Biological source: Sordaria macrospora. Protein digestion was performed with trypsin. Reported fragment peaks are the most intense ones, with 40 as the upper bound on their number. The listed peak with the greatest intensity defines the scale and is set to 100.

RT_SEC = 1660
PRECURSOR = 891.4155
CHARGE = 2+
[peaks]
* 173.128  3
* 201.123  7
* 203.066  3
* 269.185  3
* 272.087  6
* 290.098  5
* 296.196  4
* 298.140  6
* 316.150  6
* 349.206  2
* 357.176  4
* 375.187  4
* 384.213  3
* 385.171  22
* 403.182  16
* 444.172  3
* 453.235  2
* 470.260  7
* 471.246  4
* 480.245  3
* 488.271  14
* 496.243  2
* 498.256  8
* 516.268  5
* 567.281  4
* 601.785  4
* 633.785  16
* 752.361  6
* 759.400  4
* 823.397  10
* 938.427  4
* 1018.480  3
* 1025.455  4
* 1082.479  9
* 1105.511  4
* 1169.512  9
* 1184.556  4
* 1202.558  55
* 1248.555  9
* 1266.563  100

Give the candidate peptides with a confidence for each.
LSDSLPSGSDAGQAM(ox)TTK, confident, 99%

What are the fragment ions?
- 173.128: a2
- 201.123: b2
- 203.066: int SD
- 272.087: int SDS-18
- 290.098: int SDS
- 298.140: b3-18
- 316.150: b3
- 349.206: y3
- 375.187: a4
- 385.171: b4-18
- 403.182: b4
- 444.172: int PSGSD
- 488.271: a5
- 496.243: y4
- 498.256: b5-18
- 516.268: b5
- 567.281: y5
- 601.785: y13-64(2+)
- 633.785: y13(2+)
- 752.361: y7
- 759.400: y8-64
- 823.397: y8
- 938.427: y9
- 1018.480: y11-64
- 1025.455: y10
- 1082.479: y11
- 1105.511: y12-64
- 1169.512: y12
- 1202.558: y13-64
- 1248.555: y13-18
- 1266.563: y13

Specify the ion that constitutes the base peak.
The signal at m/z 1266.563 corresponds to y13, namely the last 13 residues (PSGSDAGQAMTTK), charge 1+.

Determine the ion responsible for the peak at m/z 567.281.
You are looking at y5 at m/z 567.281, which corresponds to the last 5 residues (AMTTK), charge 1+.

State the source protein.
alpha-glucosidase (SMACR_08660, A0A8S8ZKC9), residues 762 to 779.